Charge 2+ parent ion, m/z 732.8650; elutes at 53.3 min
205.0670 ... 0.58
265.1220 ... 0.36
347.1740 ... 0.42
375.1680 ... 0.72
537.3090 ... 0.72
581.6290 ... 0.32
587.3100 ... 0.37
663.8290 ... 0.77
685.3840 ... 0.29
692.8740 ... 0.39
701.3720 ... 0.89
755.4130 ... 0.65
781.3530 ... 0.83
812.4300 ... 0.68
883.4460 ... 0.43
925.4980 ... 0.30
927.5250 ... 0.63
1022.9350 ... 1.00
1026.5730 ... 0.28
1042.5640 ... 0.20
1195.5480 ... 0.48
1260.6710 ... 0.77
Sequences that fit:
* GM(+15.99)AYTLGAFFDKK, secure, 99%
PTMs: oxidation on M2; Chemical formula: C68H101N15O19S; Precursor mass error: +2.4 ppm; Matched intensity: 46%; Backbone bonds with an ion: 7 of 12; Species: Chlamydomonas reinhardtii
Annotated peaks:
m/z 205.07: b(2)
m/z 375.17: b(4)-CH4SO
m/z 537.31: y(4)
m/z 755.41: y(6)
m/z 781.35: b(8)
m/z 812.43: y(7)
m/z 925.50: y(8)
m/z 1026.57: y(9)
m/z 1260.67: y(11)

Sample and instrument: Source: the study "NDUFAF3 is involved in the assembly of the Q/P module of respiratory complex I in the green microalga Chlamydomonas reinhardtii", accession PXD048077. The biological source of the sample is Chlamydomonas reinhardtii. Experimental condition: material: purified mitochondria; extract: immunoprecipitation eluate. Proteolytic enzyme: trypsin. Acquired on Q Exactive.